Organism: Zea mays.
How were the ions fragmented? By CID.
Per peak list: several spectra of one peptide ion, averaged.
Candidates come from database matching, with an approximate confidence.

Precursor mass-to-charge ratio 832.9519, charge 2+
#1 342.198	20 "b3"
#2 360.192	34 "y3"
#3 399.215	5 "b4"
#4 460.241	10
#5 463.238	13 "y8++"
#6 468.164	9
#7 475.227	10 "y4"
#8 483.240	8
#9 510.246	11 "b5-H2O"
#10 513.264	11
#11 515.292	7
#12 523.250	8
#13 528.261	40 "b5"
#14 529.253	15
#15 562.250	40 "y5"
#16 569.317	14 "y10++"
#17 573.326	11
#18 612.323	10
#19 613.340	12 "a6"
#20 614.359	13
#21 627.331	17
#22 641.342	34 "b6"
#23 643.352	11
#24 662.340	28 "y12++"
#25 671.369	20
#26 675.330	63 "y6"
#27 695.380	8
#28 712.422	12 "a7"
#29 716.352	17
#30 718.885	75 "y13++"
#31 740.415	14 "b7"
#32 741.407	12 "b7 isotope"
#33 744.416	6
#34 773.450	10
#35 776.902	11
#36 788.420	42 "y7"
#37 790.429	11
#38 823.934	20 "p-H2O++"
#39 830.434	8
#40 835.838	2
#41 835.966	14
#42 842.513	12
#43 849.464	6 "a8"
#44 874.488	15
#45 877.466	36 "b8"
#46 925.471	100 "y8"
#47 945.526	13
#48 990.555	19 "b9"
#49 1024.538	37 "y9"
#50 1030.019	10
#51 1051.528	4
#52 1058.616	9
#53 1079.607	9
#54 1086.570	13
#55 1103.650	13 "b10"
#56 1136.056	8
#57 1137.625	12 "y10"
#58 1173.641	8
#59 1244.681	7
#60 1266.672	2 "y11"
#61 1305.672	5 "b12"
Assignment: LDIGELVHILSDQGR
ID confidence: 99%
Lower-ranked matches: none
Molecular formula: C72H121N21O24 | Theoretical neutral mass: 1663.8893 Da | Residues whose order the peaks leave open: L1-D2, Q13-R15